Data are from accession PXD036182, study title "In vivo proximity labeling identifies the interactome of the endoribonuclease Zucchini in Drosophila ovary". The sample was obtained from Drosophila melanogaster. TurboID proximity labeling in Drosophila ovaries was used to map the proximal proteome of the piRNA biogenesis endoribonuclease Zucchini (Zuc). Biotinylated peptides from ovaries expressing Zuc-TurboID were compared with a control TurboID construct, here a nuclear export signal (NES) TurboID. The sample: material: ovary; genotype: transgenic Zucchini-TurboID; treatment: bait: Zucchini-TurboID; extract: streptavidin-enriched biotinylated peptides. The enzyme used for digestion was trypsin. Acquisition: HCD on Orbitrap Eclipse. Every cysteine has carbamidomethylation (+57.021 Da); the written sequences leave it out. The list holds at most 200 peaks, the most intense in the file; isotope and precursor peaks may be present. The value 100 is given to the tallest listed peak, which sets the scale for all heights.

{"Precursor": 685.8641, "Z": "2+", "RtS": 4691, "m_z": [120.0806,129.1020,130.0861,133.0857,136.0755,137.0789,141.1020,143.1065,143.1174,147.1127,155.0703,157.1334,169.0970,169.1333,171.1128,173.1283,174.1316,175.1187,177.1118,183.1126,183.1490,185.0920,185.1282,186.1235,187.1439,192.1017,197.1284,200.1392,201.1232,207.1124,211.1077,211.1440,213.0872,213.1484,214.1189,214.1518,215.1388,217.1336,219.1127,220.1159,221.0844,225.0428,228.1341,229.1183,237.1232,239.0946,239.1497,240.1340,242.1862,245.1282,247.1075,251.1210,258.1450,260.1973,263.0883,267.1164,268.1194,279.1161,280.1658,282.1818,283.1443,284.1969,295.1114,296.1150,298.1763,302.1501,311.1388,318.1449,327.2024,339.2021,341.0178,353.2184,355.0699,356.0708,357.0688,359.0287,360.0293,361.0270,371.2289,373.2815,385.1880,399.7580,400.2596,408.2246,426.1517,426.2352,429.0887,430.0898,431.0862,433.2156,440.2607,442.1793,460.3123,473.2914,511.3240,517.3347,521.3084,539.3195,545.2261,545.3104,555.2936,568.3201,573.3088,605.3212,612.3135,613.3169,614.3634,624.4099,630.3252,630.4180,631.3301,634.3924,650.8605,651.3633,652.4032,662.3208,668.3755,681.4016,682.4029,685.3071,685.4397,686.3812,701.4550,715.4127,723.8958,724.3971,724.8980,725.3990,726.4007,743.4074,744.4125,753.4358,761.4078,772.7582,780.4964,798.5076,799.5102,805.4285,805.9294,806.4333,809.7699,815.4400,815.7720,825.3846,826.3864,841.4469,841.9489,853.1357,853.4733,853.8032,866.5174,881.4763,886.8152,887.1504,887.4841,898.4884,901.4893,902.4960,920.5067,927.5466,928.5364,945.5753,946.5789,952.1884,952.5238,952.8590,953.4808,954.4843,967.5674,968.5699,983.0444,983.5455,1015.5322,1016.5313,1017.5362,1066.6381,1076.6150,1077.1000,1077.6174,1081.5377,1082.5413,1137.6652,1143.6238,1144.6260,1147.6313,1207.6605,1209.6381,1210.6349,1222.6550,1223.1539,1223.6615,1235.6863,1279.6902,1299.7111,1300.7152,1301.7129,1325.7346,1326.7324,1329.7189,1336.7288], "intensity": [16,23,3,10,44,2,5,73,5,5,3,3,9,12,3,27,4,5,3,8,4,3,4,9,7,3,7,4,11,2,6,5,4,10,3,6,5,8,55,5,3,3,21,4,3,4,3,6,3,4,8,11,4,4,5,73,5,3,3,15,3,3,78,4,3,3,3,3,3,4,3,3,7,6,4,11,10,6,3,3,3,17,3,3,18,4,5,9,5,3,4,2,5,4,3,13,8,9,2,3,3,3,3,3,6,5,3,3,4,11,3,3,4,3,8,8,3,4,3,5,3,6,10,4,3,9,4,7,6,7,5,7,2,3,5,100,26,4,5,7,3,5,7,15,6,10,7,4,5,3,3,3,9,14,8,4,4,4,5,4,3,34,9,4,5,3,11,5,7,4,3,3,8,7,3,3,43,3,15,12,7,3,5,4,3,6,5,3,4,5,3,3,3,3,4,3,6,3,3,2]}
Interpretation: YMMFPALGSLLK (confidence 99%)
Elemental formula: C65H103N13O15S2 | Precursor error: -0.1 ppm | Backbone bonds with an ion: 11 of 11 | Peptide ends: one end was not made by the enzyme
Marked peaks: 147.11 -> y1 | 260.20 -> y2 | 373.28 -> y3 | 460.31 -> y4 | 517.33 -> y5 | 630.42 -> y6 | 701.46 -> y7 | 798.51 -> y8 | 399.76 -> y8(2+) | 945.58 -> y9 | 473.29 -> y9(2+) | 1076.62 -> y10 | 1207.66 -> y11 | 295.11 -> b2 | 426.15 -> b3 | 129.10 -> y1-H2O | 130.09 -> y1-NH3 | 242.19 -> y2-H2O | 780.50 -> y8-H2O | 267.12 -> a2 | 141.10 -> internal PA-CO | 143.12 -> internal LG-CO | 157.13 -> internal AL-CO | 169.10 -> internal PA | 171.11 -> internal LG | 173.13 -> internal SL-CO | 183.11 -> internal SL-H2O | 185.13 -> internal AL | 201.12 -> internal SL | 217.13 -> internal FP-CO | 240.13 -> internal LGS-H2O | 245.13 -> internal FP | 251.12 -> internal MF-CO | 258.15 -> internal LGS | 263.09 -> internal MM | 279.12 -> internal MF | 282.18 -> internal PAL | 339.20 -> internal PALG | 371.23 -> internal LGSL | 426.24 -> internal PALGS | 539.32 -> internal PALGSL | 120.08 -> imm F | 136.08 -> imm Y | 137.08 -> imm Y+i | 174.13 -> internal SL-CO+i | 268.12 -> a2+i | 296.12 -> b2+i | 400.26 -> y8(2+)+i | 799.51 -> y8+i | 946.58 -> y9+i | 1077.62 -> y10+i